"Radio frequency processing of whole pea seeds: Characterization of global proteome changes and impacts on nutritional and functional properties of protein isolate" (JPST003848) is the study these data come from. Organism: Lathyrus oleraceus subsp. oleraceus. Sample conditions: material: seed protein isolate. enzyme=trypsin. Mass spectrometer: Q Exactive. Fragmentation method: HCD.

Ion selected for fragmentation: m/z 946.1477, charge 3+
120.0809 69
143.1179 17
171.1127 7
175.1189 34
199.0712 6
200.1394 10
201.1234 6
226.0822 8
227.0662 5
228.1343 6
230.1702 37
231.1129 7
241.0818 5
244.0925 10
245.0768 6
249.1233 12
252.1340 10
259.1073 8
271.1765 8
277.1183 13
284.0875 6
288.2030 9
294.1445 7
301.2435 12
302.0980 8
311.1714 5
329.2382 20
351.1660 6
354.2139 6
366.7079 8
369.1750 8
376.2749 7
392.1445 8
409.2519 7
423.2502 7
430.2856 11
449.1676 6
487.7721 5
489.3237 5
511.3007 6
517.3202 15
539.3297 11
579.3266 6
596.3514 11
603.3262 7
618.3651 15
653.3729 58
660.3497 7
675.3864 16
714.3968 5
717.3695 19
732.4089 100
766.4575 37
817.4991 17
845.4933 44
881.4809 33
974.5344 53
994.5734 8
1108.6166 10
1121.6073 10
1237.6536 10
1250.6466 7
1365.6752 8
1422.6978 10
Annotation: 120.0809 -> F immonium, 143.1179 -> int(GI-CO), 171.1127 -> int(GI), 175.1189 -> y1, 200.1394 -> int(NI-CO), 226.0822 -> int(EN-H2O), 227.0662 -> int(ED-H2O), 228.1343 -> int(NI), 230.1702 -> whole tag, 244.0925 -> int(EN), 245.0768 -> int(ED), 249.1233 -> int(EF-CO), 259.1073 -> int(EF-H2O), 271.1765 -> y2-NH3, 277.1183 -> int(EF), 284.0875 -> int(EDG-H2O), 288.2030 -> y2, 301.2435 -> a1, 302.0980 -> int(EDG), 329.2382 -> b1, 392.1445 -> int(FED), 430.2856 -> b2, 449.1676 -> int(FEDG), 489.3237 -> a3, 517.3202 -> b3, 539.3297 -> y5-CH4SO, 596.3514 -> y6-CH4SO, 603.3262 -> y5, 618.3651 -> b4, 653.3729 -> y7-CH4SO, 660.3497 -> y6, 675.3864 -> b5, 714.3968 -> b6-H2O, 717.3695 -> y7, 732.4089 -> b6, 766.4575 -> y8-CH4SO, 817.4991 -> a7, 845.4933 -> b7, 881.4809 -> y9-CH4SO, 974.5344 -> b8, 994.5734 -> y10-CH4SO, 1108.6166 -> y11-CH4SO, 1121.6073 -> b9, 1237.6536 -> y12-CH4SO, 1250.6466 -> b10, 1365.6752 -> b11, 1422.6978 -> b12
Peptide candidates:
1. [+229.1629]-VTSTGGIEFEDGIENIDIGGPAM[+15.9949]IR (confidence 99%)
Modifications: a TMT 6/10/11-plex tag on the N-terminus and oxidation on M23
Calculated monoisotopic mass: 2835.4163 Da
Mass error: +1.7 ppm
Intensity explained: 88%
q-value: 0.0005
Residues the ladder does not order: I13-I18, P21-M23